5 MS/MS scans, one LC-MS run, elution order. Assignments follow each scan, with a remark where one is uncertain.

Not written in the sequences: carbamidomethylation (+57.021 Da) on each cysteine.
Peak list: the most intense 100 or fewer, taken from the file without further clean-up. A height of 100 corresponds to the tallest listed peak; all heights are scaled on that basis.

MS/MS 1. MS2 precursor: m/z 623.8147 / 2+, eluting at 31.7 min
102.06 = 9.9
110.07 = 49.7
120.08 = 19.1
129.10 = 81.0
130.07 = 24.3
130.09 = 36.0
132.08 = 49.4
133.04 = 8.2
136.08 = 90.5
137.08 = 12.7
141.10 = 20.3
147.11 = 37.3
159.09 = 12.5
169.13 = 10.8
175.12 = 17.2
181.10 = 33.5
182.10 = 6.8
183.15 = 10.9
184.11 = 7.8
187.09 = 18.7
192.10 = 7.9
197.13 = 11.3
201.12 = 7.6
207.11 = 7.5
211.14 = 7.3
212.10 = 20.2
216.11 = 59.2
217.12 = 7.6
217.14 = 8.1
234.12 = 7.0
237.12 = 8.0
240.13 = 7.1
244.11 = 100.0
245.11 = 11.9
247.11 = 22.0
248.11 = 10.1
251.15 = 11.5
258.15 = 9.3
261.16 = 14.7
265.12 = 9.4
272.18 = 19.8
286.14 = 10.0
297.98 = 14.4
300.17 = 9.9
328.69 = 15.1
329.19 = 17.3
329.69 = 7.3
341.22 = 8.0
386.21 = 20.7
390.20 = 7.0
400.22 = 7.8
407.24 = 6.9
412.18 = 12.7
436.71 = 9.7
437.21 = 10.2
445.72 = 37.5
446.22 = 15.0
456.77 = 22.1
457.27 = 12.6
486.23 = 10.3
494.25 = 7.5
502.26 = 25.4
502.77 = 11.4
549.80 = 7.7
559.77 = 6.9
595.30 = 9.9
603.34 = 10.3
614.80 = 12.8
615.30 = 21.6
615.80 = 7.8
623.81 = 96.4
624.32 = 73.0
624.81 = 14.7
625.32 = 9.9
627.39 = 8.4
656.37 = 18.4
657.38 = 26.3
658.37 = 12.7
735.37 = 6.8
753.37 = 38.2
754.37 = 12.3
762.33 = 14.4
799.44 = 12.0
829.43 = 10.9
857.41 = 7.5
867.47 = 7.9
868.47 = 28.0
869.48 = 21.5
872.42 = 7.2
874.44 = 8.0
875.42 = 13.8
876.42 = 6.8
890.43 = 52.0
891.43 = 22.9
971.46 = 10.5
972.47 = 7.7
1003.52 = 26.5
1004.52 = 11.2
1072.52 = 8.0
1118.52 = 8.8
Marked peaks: -
Peptide call: none found
Measured neutral mass: 1245.615 Da

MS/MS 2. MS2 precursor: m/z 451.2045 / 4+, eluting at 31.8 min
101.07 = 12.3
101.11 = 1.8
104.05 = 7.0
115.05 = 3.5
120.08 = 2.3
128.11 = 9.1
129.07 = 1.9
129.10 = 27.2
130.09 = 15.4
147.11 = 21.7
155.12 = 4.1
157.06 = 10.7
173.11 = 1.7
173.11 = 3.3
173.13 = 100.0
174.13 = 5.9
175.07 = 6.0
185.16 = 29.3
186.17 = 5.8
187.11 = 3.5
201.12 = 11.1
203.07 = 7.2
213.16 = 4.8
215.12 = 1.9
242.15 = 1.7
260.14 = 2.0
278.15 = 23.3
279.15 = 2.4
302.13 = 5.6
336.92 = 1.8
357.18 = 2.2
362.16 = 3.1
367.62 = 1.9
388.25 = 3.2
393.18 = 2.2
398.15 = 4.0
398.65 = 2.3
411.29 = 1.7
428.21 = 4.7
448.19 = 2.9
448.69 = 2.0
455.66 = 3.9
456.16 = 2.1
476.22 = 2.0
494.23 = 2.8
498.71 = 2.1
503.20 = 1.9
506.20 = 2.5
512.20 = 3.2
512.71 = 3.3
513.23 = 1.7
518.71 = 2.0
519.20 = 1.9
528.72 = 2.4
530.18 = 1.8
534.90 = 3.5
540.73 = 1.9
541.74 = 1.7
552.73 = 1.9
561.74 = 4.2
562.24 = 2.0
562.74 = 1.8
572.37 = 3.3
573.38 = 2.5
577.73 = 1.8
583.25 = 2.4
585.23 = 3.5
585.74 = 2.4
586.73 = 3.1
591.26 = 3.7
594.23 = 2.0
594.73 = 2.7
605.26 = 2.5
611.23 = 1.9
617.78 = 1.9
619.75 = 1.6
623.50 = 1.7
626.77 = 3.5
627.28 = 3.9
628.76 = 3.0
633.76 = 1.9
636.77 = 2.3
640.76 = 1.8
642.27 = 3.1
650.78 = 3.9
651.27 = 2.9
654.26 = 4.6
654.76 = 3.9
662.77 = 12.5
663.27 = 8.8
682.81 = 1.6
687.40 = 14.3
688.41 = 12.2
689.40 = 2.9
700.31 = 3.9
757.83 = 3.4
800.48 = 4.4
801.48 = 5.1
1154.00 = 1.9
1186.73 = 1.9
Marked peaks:
  147.11 y1 +K
  278.15 y2 +M
  393.18 y3 +D
  494.23 y4 +T
  594.23 y10^2
  650.78 y11^2 +L
  700.31 y12^2 +V
  757.83 y13^2 +D
  201.12 b2 +TV
  129.10 y1-H2O
  130.09 y1-NH3
  260.14 y2-H2O
  476.22 y4-H2O
  605.26 y5-NH3
  585.23 y10-H2O^2
  642.27 y11-NH3^2
  173.13 a2
  175.07 internal-SD-CO
  185.16 internal-VL-CO
  187.11 internal-VS
  203.07 internal-SD
  213.16 internal-VL
  302.13 internal-VSD
  101.07 Imm-Q
  101.11 Imm-K
  104.05 Imm-M
  174.13 a2 13C
  186.17 internal-VL-CO 13C
  279.15 y2 13C
  594.73 y10^2 13C
  651.27 y11^2 13C
Peptide call: TVSDVLDQQVGQTDMK + a calcium ion in place of two protons (+37.947 Da) (site open)
Match probability: 0.90
Organism: Salmo salar; Measured neutral mass: 1800.789 Da

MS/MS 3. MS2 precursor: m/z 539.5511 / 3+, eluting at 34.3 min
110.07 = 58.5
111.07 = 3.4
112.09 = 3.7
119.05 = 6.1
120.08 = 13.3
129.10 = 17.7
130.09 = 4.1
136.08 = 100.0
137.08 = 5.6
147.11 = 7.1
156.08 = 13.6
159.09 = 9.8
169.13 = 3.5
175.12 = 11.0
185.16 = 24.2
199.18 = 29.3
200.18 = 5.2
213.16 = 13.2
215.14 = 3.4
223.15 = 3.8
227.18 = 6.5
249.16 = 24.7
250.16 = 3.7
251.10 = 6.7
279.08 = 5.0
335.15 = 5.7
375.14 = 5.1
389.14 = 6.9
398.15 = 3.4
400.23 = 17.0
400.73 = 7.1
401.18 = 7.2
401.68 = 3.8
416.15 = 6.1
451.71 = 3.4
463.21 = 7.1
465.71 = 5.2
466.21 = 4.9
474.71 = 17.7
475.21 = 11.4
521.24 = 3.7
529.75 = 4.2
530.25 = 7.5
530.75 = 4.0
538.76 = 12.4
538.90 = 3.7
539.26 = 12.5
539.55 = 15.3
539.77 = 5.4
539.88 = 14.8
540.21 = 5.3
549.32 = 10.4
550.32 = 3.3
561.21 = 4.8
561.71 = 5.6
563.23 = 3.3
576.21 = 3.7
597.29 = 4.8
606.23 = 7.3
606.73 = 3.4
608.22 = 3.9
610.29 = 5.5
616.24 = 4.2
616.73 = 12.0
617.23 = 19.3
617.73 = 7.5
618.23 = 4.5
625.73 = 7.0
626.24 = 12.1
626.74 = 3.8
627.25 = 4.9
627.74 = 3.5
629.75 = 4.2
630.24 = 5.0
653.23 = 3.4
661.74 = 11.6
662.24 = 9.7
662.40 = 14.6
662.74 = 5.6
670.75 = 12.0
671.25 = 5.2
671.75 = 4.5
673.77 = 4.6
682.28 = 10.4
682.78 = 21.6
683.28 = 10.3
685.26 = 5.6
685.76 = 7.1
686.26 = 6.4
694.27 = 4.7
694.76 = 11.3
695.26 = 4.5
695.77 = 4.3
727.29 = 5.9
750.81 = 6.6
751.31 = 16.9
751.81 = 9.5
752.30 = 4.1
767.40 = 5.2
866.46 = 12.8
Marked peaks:
  175.12 y1 +R
  335.15 y2 +C
  627.25 y4 +YE
  606.23 y9^2
  670.75 y10^2 +E
  727.29 y11^2 +I
  463.21 b4
  610.29 b5 +F
  661.74 y10-H2O^2
  249.16 a2
  539.55 prec^3
  112.09 Imm-R-NH3
  120.08 Imm-F
  136.08 Imm-Y
  137.08 Imm-Y 13C
  250.16 a2 13C
  539.88 prec^3 13C
  606.73 y9^2 13C
  662.24 y10-H2O^2 13C
  671.25 y10^2 13C
  671.75 y10^2 13C2
Peptide call: YIEGFEVNYECR and a calcium ion in place of two protons (+37.947 Da), position not fixed by the fragments
Match probability: 0.65
Alternative assignments: another sequence or form - 0.35
Measured neutral mass: 1615.631 Da

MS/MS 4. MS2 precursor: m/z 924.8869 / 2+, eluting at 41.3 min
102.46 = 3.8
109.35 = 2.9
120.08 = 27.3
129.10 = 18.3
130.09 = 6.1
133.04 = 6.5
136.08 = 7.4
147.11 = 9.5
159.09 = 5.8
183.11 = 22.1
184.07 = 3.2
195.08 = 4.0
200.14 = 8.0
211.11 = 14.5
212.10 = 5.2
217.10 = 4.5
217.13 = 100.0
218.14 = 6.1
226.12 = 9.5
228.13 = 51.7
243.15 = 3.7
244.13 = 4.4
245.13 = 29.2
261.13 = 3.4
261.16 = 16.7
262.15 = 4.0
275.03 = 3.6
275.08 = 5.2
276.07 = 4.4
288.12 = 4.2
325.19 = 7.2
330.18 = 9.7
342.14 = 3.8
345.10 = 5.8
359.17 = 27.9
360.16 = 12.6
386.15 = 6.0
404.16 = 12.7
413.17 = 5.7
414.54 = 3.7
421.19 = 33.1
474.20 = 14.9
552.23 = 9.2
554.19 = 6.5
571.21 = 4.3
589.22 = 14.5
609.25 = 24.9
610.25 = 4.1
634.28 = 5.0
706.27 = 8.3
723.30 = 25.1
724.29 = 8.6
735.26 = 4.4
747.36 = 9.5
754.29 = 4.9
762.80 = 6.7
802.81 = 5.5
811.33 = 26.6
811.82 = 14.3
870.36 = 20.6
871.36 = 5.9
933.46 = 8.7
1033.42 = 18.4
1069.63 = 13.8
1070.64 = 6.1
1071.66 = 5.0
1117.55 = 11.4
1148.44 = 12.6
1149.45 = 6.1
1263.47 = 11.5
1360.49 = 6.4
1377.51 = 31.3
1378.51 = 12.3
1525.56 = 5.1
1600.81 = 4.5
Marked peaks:
  147.11 y1 +K
  261.16 y2 +N
  421.19 y3 +C
  552.23 y4 +M
  609.25 y5 +G
  723.30 y6 +N
  870.36 y7 +F
  1033.42 y8 +Y
  1148.44 y9 +D
  1263.47 y10 +N[+0.9840]
  1377.51 y11 +N
  762.80 y12^2 +F
  811.33 y13^2 +P
  228.13 b2 +IN
  325.19 b3 +P
  129.10 y1-H2O
  130.09 y1-NH3
  243.15 y2-H2O
  244.13 y2-NH3
  404.16 y3-NH3
  706.27 y6-NH3
  1360.49 y11-NH3
  802.81 y13-NH3^2
  211.11 b2-NH3
  200.14 a2
  212.10 internal-NP
  217.13 internal-PF-CO
  245.13 internal-PF
  275.08 internal-CN
  345.10 internal-NN[+0.9840]D
  359.17 internal-NPF
  589.22 internal-PFNN[+0.9840]D
  120.08 Imm-F
  133.04 Imm-C(cam)
  136.08 Imm-Y
  218.14 internal-PF-CO 13C
  610.25 y5 13C
  811.82 y13^2 13C
  871.36 y7 13C
  1149.45 y9 13C
  1378.51 y11 13C
Peptide call: INPFNN[+0.9840]DYFNGMCNK
Match probability: 0.98
Mods: deamidation on N6; Organism: Salmo salar; Measured neutral mass: 1847.759 Da

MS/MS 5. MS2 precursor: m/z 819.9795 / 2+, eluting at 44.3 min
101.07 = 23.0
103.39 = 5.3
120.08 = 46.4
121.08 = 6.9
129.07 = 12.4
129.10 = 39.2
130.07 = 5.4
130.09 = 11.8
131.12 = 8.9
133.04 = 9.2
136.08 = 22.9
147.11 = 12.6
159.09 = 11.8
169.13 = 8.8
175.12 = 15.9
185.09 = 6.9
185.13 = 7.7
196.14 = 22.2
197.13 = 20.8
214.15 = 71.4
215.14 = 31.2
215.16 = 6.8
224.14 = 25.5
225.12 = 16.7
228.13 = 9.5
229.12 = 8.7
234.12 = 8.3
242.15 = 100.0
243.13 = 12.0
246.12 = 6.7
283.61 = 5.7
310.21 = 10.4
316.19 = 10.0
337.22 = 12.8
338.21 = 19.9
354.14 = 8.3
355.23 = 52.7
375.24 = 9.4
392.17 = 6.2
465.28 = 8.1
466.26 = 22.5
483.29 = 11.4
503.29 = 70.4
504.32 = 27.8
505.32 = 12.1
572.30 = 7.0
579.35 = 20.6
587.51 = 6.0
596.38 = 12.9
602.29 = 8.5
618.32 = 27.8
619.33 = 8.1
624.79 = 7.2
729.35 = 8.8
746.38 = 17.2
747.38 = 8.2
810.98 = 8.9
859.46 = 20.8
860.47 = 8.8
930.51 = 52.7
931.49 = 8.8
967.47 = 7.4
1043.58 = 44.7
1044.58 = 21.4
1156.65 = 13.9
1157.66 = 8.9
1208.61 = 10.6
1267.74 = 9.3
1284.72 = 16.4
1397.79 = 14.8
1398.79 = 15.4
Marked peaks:
  175.12 y1 +R
  375.24 y3 +VT
  503.29 y4 +Q
  618.32 y5 +N[+0.9840]
  746.38 y6 +Q
  859.46 y7 +L
  930.51 y8 +A
  1043.58 y9 +I
  1156.65 y10 +I
  1284.72 y11 +Q
  1397.79 y12 +L
  242.15 b2 +QI
  355.23 b3 +L
  483.29 b4 +Q
  596.38 b5 +I
  729.35 y6-NH3
  224.14 b2-H2O
  225.12 b2-NH3
  337.22 b3-H2O
  338.21 b3-NH3
  465.28 b4-H2O
  466.26 b4-NH3
  579.35 b5-NH3
  101.07 a1
  214.15 a2
  810.98 prec-H2O^2
  185.13 internal-IA
  228.13 internal-QV
  215.16 a2 13C
  747.38 y6 13C
  1044.58 y9 13C
  1157.66 y10 13C
  1398.79 y12 13C
Peptide call: QILQIIALQN[+0.9840]QVTR
Match probability: 0.95
Mods: deamidation on N10; Organism: Salmo salar; Measured neutral mass: 1637.944 Da

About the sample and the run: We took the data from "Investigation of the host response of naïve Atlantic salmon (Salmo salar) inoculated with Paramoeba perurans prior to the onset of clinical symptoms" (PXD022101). This sample is of Salmo salar origin. The sample: material: blood serum. The peptides come from proteins digested with trypsin. Which instrument and fragmentation? Q Exactive and HCD.